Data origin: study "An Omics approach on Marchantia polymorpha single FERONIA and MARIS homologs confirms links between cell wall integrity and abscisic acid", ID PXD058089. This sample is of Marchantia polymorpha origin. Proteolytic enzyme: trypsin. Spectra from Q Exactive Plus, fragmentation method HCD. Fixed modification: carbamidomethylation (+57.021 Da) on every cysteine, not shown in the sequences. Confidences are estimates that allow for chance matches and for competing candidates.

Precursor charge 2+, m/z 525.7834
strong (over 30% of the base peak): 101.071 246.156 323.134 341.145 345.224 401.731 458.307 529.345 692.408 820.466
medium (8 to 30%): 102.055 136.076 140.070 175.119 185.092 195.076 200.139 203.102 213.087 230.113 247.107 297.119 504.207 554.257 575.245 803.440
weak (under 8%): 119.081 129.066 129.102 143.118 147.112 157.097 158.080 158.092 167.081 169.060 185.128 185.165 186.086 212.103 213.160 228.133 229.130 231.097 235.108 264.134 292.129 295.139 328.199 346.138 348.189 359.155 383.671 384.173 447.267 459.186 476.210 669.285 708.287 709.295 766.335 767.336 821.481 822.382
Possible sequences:
* ETQYALVAR [secure, 99%]
Calculated monoisotopic mass: 1049.5506 Da | Error: +1.6 ppm | Bond coverage: 7 of 8 | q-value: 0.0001
What each peak is: 175.119 [y1], 246.156 [y2], 345.224 [y3], 458.307 [y4], 529.345 [y5], 692.408 [y6], 820.466 [y7], 231.097 [b2], 359.155 [b3], 158.092 [y1-NH3], 229.130 [y2-NH3], 328.199 [y3-NH3], 803.440 [y7-NH3], 213.087 [b2-H2O], 341.145 [b3-H2O], 504.207 [b4-H2O], 575.245 [b5-H2O], 102.055 [a1], 203.102 [a2], 185.128 [internal AL], 185.165 [internal LV-CO], 212.103 [internal TQ-H2O], 213.160 [internal LV], 230.113 [internal TQ], 235.108 [internal YA], 264.134 [internal QY-CO], 292.129 [internal QY], 348.189 [internal YAL], 101.071 [imm(Q)], 136.076 [imm(Y)]
Probable co-eluting peptide: DKYDGEVPDSYER [z=3] - 554.257 [y4], 669.285 [y5], 708.287 [b6], 766.335 [y6]